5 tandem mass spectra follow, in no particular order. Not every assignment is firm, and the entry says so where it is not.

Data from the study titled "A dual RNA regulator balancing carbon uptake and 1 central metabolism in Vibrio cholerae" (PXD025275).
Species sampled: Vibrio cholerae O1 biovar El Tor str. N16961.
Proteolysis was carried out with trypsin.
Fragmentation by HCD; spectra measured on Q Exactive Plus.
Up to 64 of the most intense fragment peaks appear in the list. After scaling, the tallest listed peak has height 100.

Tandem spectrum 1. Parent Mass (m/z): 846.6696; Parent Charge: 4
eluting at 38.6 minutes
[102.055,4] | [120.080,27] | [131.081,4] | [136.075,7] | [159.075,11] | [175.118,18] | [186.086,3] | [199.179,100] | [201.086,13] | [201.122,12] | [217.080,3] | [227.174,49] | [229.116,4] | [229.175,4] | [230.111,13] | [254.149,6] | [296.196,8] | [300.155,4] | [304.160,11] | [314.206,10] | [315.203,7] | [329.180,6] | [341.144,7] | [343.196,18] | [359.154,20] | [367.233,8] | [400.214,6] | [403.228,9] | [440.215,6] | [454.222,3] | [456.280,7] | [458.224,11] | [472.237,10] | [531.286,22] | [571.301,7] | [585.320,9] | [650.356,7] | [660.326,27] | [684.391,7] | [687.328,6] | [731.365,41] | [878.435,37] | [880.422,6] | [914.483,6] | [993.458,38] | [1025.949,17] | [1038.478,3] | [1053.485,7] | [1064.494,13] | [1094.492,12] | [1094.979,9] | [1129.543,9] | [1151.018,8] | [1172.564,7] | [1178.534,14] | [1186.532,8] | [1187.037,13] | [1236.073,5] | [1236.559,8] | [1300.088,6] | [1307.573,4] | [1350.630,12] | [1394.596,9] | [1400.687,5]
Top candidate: none found

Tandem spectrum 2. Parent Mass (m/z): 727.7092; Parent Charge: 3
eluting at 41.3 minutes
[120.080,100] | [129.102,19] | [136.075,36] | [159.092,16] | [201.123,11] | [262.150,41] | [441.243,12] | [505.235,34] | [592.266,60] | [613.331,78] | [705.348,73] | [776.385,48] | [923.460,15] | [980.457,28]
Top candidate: ALGVANVAAAFSQGFAISGADSR picked at isotope +1 [highly likely, 90%]
Assigned peaks:
262.150: y2
505.235: y5
592.266: y6
705.348: y7
776.385: y8
923.460: y9
201.123: IS internal
120.080: Imm-F

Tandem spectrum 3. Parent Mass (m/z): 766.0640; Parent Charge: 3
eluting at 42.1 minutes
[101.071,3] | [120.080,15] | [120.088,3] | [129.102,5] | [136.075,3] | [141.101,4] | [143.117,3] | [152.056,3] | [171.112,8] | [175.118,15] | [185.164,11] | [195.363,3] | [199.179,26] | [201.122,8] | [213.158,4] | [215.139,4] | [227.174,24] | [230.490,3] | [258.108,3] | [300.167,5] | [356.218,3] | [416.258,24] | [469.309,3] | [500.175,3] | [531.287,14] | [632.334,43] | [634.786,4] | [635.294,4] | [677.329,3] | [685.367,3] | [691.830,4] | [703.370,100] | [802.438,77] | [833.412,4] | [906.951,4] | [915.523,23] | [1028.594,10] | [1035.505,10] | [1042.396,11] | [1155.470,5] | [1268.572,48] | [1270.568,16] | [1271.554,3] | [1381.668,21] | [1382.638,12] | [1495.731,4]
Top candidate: ILEQFTQGDVDILVATDVAAR plus a sodium ion in place of a proton (+21.982 Da), site not determined [highly likely, 90%]
Assigned peaks:
175.118: y1
416.258: y4
531.287: y5
632.334: y6
703.370: y7
802.438: y8
915.523: y9
833.412: y16++
906.951: y17++
1035.505: y19++
227.174: b2
356.218: b3
1268.572: b11
1381.668: b12
300.167: y3-NH3
685.367: y7-H2O
199.179: a2
143.117: VA-CO internal
171.112: VA internal
185.164: LV-CO internal
213.158: LV internal
258.108: EQ internal
101.071: Imm-Q
120.080: Imm-F

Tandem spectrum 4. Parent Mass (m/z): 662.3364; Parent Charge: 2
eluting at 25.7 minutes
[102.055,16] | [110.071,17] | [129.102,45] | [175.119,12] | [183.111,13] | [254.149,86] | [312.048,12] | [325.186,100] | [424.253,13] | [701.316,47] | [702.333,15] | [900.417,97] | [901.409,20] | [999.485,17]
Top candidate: (+26.02)-VGAAVGAAPGNEER [about even, 40%]; else something else [about even, 60%]
Assigned peaks:
175.119: y1
701.316: y6
900.417: y9
999.485: y10
183.111: b2
254.149: b3
325.186: b4
424.253: b5
102.055: Imm-E

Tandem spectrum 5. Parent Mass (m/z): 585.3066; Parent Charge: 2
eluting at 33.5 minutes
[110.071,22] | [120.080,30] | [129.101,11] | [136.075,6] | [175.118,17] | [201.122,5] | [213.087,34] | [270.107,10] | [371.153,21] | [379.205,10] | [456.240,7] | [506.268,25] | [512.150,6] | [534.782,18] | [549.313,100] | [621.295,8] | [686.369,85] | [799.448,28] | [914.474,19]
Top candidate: TGPN(+0.98)LHGLFGR [almost certain, 99%]
Assigned peaks:
175.118: y1
379.205: y3
549.313: y5
686.369: y6
799.448: y7
914.474: y8
506.268: y9++
534.782: y10++
371.153: b4
621.295: b6
213.087: PN(+0.98) internal
270.107: GPN(+0.98) internal
110.071: Imm-H
120.080: Imm-F